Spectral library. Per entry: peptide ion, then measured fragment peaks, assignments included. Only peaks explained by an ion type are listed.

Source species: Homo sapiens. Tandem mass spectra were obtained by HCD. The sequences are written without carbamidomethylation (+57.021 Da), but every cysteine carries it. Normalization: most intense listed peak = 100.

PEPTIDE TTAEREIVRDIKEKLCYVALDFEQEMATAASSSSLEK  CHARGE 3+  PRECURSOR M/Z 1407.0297
120.081:31 immonium F
129.102:11 y1-H2O
136.076:28 immonium Y
147.113:12 y1
258.145:12 y2-H2O
276.155:11 y2
423.170:39 internal CYV
437.185:97 internal LCY
476.274:21 y4
494.207:36 internal CYVA
536.255:39 internal LCYV
563.303:12 y5
650.334:45 y6
737.367:100 y7
808.406:67 y8
879.438:57 y9
980.490:61 y10
1051.523:62 y11
1182.566:52 y12
1311.606:52 y13
1422.641:11 y14-NH3
1439.676:44 y14
1568.709:44 y15
1715.783:37 y16
1830.809:51 y17
1943.898:30 y18
2014.923:26 y19
Confidence in the match: 0.99

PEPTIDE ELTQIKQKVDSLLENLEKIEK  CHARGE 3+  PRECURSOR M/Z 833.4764
72.081:34 immonium V
74.060:16 y1²⁺
84.044:16 immonium E-H2O
84.081:20 immonium K-NH3
86.096:100 immonium L/I
101.070:14 immonium Q
102.054:9 a1
129.101:40 y1-H2O
130.085:15 y1-NH3
147.112:24 y1
173.127:7 internal SL-CO
201.122:8 internal SL
212.100:6 internal TQ-H2O
215.137:55 a2
225.121:8 b2-H2O
230.111:20 internal TQ
243.132:27 b2
258.143:17 y2-H2O
276.154:18 y2
326.167:11 b3-H2O
343.195:12 internal LTQ
344.176:6 b3
389.237:12 y3
454.226:14 b4-H2O
472.235:13 b4
517.330:12 y4
534.820:6 b9²⁺
558.319:6 y9²⁺
567.312:6 b5-H2O
585.317:9 b5
592.333:13 b10²⁺
646.369:8 y5
658.367:7 y11²⁺
692.390:8 b12²⁺
748.930:7 b13²⁺
752.759:14 y19³⁺
753.093:25 y19³⁺ M+1
759.454:5 y6
827.465:44 precursor-H2O³⁺
873.492:11 y7
1002.534:9 y8
Confidence in the match: 0.99

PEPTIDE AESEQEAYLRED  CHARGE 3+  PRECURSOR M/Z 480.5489
134.045:4 y1
136.076:56 immonium Y
173.092:18 a2
189.087:5 internal ES-CO
199.073:7 internal ES-H2O
201.088:19 b2
207.114:8 internal AY-CO
217.082:10 internal ES
235.108:2 internal AY
240.098:5 internal EQ-H2O
245.078:7 y2-H2O
258.109:9 internal EQ
270.109:5 b3-H2O
288.120:6 b3
327.131:5 internal SEQ-H2O
345.142:10 internal SEQ
399.151:8 b4-H2O
399.236:1 internal LRE
401.175:3 y3-H2O
402.164:4 y3-NH3
417.161:5 b4
419.190:36 y3
433.257:3 internal YLR
474.184:5 internal ESEQ
527.213:7 b5-H2O
532.274:75 y4
545.219:12 b5
562.298:4 internal YLRE
656.256:9 b6-H2O
674.264:23 b6
695.338:100 y5
727.291:4 b7-H2O
745.300:8 b7
766.375:27 y6
895.423:5 y7
Confidence in the match: 0.99

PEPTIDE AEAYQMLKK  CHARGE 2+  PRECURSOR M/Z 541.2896
129.102:50 y1-H2O
130.086:20 y1-NH3
136.076:32 immonium Y
147.113:21 y1
173.092:95 a2
183.077:2 b2-H2O
201.087:100 b2
207.113:21 internal AY-CO
235.108:7 internal AY
242.186:11 internal LK
257.197:8 y2-H2O
260.106:3 internal QM
272.124:29 b3
275.208:23 y2
292.129:21 internal YQ
363.167:28 internal AYQ
373.190:6 internal QML
388.291:15 y3
405.731:6 y6²⁺
423.170:13 internal YQM
441.251:21 y7²⁺
494.207:17 internal AYQM
496.765:17 y8-H2O²⁺
505.771:8 y8²⁺
519.334:27 y4
536.254:7 internal YQML
630.367:22 y5-NH3
647.391:24 y5
810.454:44 y6
864.459:5 y7-NH3
881.492:77 y7
1010.537:6 y8
Confidence in the match: 0.99